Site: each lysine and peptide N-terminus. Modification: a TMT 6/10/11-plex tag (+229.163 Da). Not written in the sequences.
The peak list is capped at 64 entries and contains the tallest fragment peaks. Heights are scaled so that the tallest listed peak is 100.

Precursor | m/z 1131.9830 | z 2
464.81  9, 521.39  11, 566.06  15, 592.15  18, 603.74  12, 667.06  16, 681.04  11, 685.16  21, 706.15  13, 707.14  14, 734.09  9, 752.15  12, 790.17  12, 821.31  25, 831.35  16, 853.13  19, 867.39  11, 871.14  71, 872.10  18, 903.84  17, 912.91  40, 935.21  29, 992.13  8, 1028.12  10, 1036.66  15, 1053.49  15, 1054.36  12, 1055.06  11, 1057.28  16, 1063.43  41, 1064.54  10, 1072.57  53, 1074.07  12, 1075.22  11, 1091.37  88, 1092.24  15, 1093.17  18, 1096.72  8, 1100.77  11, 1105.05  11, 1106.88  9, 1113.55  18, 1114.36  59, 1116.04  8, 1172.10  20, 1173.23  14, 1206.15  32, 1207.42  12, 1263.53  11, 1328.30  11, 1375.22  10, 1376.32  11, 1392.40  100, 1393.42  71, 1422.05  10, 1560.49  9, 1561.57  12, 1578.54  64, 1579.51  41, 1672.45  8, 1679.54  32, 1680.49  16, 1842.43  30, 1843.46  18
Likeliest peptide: QYANDNGVDGEWTYDDAT
Match confidence: very high, 99%
Other candidates: none
Modifications: only the fixed ones
Chemical formula: C94[13C]4H136N23[15N]O38
Calculated monoisotopic mass: 2261.9552 Da
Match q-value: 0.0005
Protein: Immunoglobulin G-binding protein G (spg, P06654)
Location: 258-275
Organism: Streptococcus sp.
Interpreted peaks:
- b11, 1392.40
- b8, 1091.37
- b11 isotope, 1393.42
- y7, 871.14
- b12, 1578.54
- a8, 1063.43
- b12 isotope, 1579.51
- b13, 1679.54
- b6, 935.21
- b5, 821.31
- y6, 685.16
- y10, 1172.10
- y7-H2O, 853.13
- y7 isotope, 872.10
- b3, 592.15
- y9, 1057.28
- b13 isotope, 1680.49
- y6-H2O, 667.06
- b8 isotope, 1092.24
- y5-H2O, 566.06
- y10 isotope, 1173.23
- b4, 706.15
- b12-NH3, 1561.57
- b10, 1263.53
- y12, 1328.30
- b12-H2O, 1560.49
- b7, 992.13

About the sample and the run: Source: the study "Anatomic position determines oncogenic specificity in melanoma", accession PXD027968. Sample organism: Homo sapiens. The study asks why CRKL amplification drives acral melanoma and identifies CRKL interaction partners by immunoprecipitation mass spectrometry. A melanoma cell line overexpressing V5-tagged CRKL was compared with one overexpressing untagged CRKL, with anti-V5 pull-downs in replicates combined into one TMT11-plex set. Conditions of this sample: strain: WM3918; material: melanoma cells; genotype: CRKL overexpression; extract: anti-V5 immunoprecipitation; multiplexed groups: V5-tagged CRKL bait (6 replicates) and untagged CRKL control (5 replicates). The proteins were cleaved with trypsin. Precursors were fragmented using CID; instrument: Orbitrap Fusion Lumos. Fragment m/z values are accurate only to about 0.5.